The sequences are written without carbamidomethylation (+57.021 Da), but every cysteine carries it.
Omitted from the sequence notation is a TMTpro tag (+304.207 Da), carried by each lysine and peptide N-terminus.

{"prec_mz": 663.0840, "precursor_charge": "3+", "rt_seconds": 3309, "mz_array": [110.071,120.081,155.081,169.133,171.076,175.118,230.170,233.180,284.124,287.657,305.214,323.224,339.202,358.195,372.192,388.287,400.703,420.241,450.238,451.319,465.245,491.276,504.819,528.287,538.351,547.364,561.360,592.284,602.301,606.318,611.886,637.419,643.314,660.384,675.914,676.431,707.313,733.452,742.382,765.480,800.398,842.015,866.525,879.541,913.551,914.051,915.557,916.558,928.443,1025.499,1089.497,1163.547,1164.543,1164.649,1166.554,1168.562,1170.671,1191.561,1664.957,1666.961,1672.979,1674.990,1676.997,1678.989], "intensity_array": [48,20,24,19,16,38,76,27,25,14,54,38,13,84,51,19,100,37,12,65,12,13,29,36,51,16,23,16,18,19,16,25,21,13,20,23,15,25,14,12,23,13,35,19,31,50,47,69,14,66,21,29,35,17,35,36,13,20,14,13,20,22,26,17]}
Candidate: GE[Methyl]KAITQVSK, 50%
Precursor neutral mass: 1986.230 Da
Explained peaks:
305.21	intact tag
451.32	y1
504.82	b4(2+)
538.35	y2
561.36	b5(2+)
611.89	b6(2+)
637.42	y3
675.91	b7(2+)
765.48	y4
866.53	y5

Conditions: This one is from Homo sapiens. Peptides were generated by digestion with trypsin. The peptide ions were fragmented by HCD; the mass spectrometer was Orbitrap Exploris 480.